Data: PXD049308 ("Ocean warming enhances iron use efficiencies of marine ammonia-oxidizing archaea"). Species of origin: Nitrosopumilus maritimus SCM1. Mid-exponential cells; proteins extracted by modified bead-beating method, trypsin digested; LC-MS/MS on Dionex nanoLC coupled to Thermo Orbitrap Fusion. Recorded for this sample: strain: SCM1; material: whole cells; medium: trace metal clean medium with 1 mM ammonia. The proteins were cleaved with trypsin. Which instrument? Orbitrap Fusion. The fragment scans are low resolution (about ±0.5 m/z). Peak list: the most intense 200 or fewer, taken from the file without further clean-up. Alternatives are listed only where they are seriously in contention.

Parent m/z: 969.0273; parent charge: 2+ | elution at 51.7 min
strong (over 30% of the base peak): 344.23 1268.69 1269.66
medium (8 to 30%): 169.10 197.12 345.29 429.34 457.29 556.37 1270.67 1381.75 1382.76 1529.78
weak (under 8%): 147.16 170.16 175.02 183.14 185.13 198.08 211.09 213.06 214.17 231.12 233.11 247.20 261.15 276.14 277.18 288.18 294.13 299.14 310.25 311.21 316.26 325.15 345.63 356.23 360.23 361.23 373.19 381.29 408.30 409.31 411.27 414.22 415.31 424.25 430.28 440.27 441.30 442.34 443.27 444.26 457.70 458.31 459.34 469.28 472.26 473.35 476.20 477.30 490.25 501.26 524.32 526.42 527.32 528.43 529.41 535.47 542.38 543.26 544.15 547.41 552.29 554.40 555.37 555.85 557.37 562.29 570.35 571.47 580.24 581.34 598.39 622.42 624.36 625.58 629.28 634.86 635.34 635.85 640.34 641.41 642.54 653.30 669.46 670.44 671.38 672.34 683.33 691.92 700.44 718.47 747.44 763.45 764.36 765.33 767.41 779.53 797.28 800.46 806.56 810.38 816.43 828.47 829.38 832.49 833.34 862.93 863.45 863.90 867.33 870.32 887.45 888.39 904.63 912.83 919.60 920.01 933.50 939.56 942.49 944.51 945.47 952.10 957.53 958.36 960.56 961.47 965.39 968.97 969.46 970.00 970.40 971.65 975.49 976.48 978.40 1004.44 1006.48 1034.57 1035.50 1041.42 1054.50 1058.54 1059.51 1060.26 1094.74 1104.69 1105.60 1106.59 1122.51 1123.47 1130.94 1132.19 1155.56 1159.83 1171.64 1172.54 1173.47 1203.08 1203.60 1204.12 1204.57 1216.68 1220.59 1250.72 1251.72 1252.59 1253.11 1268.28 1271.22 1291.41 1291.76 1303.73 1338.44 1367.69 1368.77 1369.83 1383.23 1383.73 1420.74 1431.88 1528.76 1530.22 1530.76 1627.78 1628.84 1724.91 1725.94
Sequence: VLPVFIPINGSETEFFK [99%]
Modifications: none
Error: +2.8 ppm
Intensity explained: 44%
Cleavages seen: 10 of 16
From protein: NACHT domain-containing protein (Nmar_1472, A9A4R4)
Position in protein: 247-263
Protein's organism: Nitrosopumilus maritimus
Ions assigned: 570.35 -> y4, 671.38 -> y5, 944.51 -> y8, 1058.54 -> y9, 1171.64 -> y10, 1268.69 -> y11, 634.86 -> y11(2+), 1381.75 -> y12, 1528.76 -> y13, 1724.91 -> y15, 213.06 -> b2, 310.25 -> b3, 409.31 -> b4, 556.37 -> b5, 669.46 -> b6, 1250.72 -> y11-18, 1251.72 -> y11-17, 185.13 -> a2, 381.29 -> a4, 528.43 -> a5, 641.41 -> a6, 557.37 -> b5 isotope, 571.47 -> y4 isotope, 670.44 -> b6 isotope, 945.47 -> y8 isotope, 1059.51 -> y9 isotope, 1252.59 -> y11-17 isotope, 1269.66 -> y11 isotope, 1382.76 -> y12 isotope, 1725.94 -> y15 isotope